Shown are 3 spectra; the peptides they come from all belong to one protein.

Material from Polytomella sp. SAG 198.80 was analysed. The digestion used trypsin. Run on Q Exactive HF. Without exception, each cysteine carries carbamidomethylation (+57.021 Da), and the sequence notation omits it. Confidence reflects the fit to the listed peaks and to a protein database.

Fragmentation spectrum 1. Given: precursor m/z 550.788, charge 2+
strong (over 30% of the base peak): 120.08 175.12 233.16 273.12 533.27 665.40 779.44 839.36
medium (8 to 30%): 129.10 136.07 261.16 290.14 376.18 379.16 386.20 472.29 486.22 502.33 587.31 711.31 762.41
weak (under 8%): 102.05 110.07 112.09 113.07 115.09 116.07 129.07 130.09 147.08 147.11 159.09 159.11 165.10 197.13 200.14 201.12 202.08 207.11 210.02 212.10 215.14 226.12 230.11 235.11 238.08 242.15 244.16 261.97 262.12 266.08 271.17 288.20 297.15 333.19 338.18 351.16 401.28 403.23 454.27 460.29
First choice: SSFNYTLLR
P(correct): 99%
Peak identities:
112.09: imm R-NH3
120.08: imm F
136.07: imm Y
147.08: a2
175.12: y1
271.17: y2-NH3
288.20: y2
379.16: internal NYT
401.28: y3
502.33: y4
665.40: y5
762.41: y6-NH3
779.44: y6

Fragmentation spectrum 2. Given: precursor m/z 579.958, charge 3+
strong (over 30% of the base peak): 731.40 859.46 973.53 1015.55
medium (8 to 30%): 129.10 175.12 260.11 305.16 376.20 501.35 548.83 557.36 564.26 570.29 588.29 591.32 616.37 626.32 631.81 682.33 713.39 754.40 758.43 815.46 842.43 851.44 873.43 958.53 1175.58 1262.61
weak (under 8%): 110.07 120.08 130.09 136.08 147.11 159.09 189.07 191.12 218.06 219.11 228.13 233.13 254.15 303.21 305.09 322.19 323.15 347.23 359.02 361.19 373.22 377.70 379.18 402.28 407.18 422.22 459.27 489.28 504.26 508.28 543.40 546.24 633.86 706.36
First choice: GVAFTSCGVQDDVVKR
P(correct): 99%
Peak identities:
120.08: imm F
129.10: a2
175.12: y1
191.12: internal AF-CO
218.06: internal CG
219.11: internal AF
228.13: b3
303.21: y2
305.09: internal SCG
402.28: y3
501.35: y4
508.28: y9 2+
588.29: y10 2+
616.37: y5
631.81: y11 2+
682.33: y12 2+
713.39: y6-H2O
731.40: y6
842.43: y7-NH3
859.46: y7
958.53: y8
1015.55: y9
1175.58: y10
1262.61: y11

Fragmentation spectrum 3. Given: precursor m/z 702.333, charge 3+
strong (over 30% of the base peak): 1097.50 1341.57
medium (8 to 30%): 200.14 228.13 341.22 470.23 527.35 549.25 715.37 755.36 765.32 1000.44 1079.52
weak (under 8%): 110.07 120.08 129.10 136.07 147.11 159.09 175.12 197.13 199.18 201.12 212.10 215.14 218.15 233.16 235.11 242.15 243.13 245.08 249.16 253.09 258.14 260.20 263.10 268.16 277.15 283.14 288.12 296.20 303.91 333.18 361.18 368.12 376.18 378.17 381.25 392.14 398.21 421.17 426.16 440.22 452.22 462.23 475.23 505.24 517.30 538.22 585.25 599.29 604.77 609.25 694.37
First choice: NLILYFDEPNMGIDHDAK
P(correct): 99%
Peak identities:
110.07: imm H
120.08: imm F
129.10: y1-H2O
136.07: imm Y
147.11: y1
200.14: a2
201.12: y2-NH3
212.10: internal PN
218.15: y2
228.13: b2
235.11: internal FD-CO
245.08: internal DE
249.16: internal LY-CO
253.09: internal DH
263.10: internal FD
277.15: internal LY
333.18: y3
341.22: b3
368.12: internal DHD
392.14: internal FDE
426.16: internal YFD
452.22: y4-H2O
470.23: y4
549.25: y10 2+
585.25: y5
604.77: y11-H2O 2+
755.36: y7
1000.44: y9
1097.50: y10
1341.57: y12

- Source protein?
  Uncharacterized protein (PPAR00522_LOCUS18889, A0A7S0VPD8, Polytomella parva).

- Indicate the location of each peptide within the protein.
  SSFNYTLLR (40-48), NLILYFDEPNMGIDHDAK (287-304), GVAFTSCGVQDDVVKR (613-628).

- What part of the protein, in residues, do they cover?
  Sequence coverage is 6% (43 of 732 residues).